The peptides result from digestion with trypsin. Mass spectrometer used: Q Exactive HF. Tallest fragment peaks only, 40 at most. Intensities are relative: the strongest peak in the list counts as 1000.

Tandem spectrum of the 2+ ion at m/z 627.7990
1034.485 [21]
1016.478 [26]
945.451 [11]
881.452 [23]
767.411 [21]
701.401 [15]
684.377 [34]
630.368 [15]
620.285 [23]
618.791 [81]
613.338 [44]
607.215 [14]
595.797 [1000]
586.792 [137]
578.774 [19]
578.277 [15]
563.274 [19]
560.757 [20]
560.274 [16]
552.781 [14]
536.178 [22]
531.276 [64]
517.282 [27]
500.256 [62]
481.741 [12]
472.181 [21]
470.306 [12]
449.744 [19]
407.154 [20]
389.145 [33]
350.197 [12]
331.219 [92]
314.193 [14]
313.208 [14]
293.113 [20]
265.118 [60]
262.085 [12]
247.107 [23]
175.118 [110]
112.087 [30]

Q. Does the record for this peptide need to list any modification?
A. Affirmative: oxidation on M4.

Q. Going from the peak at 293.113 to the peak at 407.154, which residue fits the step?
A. The peaks are 114.041 apart, matching asparagine (N) with residue mass 114.043.

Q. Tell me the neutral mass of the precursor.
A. It comes to 1253.583 Da, via (m/z − 1.00728) × 2.

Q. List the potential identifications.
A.
1) EYNM[+15.9949]ALGERR - confident, 99%

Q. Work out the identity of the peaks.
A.
112.087: imm(R-NH3)
175.118: y1
265.118: a2
293.113: b2
313.208: y2-H2O
314.193: y2-NH3
331.219: y2
389.145: b3-H2O
407.154: b3
449.744: y8-CH4SO^2
481.741: y8^2
500.256: y4-NH3
517.282: y4
531.276: y9-CH4SO^2
536.178: b4-H2O
563.274: y9^2
595.797: prec-CH4SO^2
607.215: b5-H2O
613.338: y5-NH3
618.791: prec-H2O^2
630.368: y5
684.377: y6-NH3
701.401: y6
945.451: y8-NH3
1016.478: b9-CH4SO

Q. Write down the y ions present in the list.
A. y1, y2, y4, y5, y6, y8 and y9.

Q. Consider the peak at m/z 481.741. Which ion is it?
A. m/z 481.741 represents y8^2, namely the last 8 residues (NMALGERR), charge 2+.